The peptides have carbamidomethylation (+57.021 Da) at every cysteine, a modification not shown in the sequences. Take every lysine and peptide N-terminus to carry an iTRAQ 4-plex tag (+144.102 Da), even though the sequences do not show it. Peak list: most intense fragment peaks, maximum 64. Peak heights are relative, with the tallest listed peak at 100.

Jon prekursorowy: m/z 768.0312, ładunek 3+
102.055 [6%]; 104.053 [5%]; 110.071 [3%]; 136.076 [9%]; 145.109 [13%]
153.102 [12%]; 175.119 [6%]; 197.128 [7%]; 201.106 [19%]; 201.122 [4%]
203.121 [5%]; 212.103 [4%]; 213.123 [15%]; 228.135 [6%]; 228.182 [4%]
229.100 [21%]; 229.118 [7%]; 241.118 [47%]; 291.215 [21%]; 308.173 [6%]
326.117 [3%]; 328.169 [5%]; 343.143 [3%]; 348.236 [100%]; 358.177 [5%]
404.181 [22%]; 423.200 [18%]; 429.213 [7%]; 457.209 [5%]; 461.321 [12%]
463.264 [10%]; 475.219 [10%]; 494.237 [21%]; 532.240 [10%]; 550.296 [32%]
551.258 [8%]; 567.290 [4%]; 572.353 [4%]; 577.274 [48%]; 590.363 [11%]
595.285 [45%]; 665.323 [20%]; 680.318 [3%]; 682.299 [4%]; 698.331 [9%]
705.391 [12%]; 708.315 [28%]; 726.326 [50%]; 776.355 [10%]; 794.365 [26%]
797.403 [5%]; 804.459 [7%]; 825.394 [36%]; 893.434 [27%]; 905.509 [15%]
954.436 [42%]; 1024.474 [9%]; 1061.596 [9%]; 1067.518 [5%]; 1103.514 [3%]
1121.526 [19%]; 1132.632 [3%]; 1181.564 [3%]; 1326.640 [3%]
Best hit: YDATMVEINPMVEDSDGK
How sure: secure
Formula: C92[13C]6H156N22[15N]2O35S2
Theoretical neutral mass: 2301.0748 Da
Precursor mass error: -1.3 ppm
Matched intensity: 74%
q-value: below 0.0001
Observed mass: 2301.072 Da
Order not shown by the fragments: none
Annotated peaks: E immonium = 102.055, M immonium = 104.053, Y immonium = 136.076, tag ion = 145.109, int PM-CO = 201.106, int VE-CO = 201.122, int NP = 212.103, int IN = 228.135, int PM = 229.100, int VE = 229.118, y1+ = 291.215, b1+ = 308.173, int PMV = 328.169, int NPM = 343.143, y2+ = 348.236, b2+ = 423.200, int PMVE = 457.209, y3+ = 463.264, b3+ = 494.237, y4+ = 550.296, a4+ = 567.290, b4-H2O+ = 577.274, b4+ = 595.285, y5+ = 665.323, a5+ = 698.331, b5-H2O+ = 708.315, b5+ = 726.326, y6-H2O+ = 776.355, y6+ = 794.365, a6+ = 797.403, b6+ = 825.394, y7+ = 893.434, b7+ = 954.436, y8+ = 1024.474, b8+ = 1067.518, y9-H2O+ = 1103.514, y9+ = 1121.526, b9+ = 1181.564

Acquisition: The sample is from Mus musculus. Digestion was done with trypsin. The instrument used was Q Exactive.